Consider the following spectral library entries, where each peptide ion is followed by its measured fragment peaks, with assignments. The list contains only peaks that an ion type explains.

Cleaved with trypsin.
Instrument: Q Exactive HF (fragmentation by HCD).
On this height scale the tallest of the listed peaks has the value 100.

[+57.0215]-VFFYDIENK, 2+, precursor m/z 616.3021
(102.05 m/z, 1) = imm(E)
(120.08 m/z, 22) = imm(F)
(129.10 m/z, 100) = a1+
(130.09 m/z, 2) = y1-NH3+
(136.08 m/z, 5) = imm(Y)
(147.11 m/z, 3) = y1+
(201.12 m/z, 3) = internal DI-CO
(229.12 m/z, 2) = internal DI
(243.13 m/z, 2) = internal IE
(244.13 m/z, 3) = y2-NH3+
(261.15 m/z, 13) = y2+
(267.15 m/z, 4) = internal FF-CO
(276.17 m/z, 31) = a2+
(279.10 m/z, 2) = internal YD
(283.14 m/z, 3) = internal FY-CO
(295.14 m/z, 3) = internal FF
(304.16 m/z, 8) = b2+
(311.14 m/z, 2) = internal FY
(358.16 m/z, 2) = internal DIE
(372.19 m/z, 6) = y3-H2O+
(373.17 m/z, 1) = y3-NH3+
(390.20 m/z, 5) = y3+
(392.18 m/z, 1) = internal YDI
(426.16 m/z, 10) = internal FYD
(451.23 m/z, 2) = b3+
(503.28 m/z, 5) = y4+
(521.22 m/z, 1) = internal YDIE
(539.25 m/z, 1) = internal FYDI
(573.23 m/z, 2) = internal FFYD
(618.31 m/z, 4) = y5+
(781.37 m/z, 6) = y6+
(928.44 m/z, 10) = y7+
(1075.51 m/z, 3) = y8+
ID confidence: 90%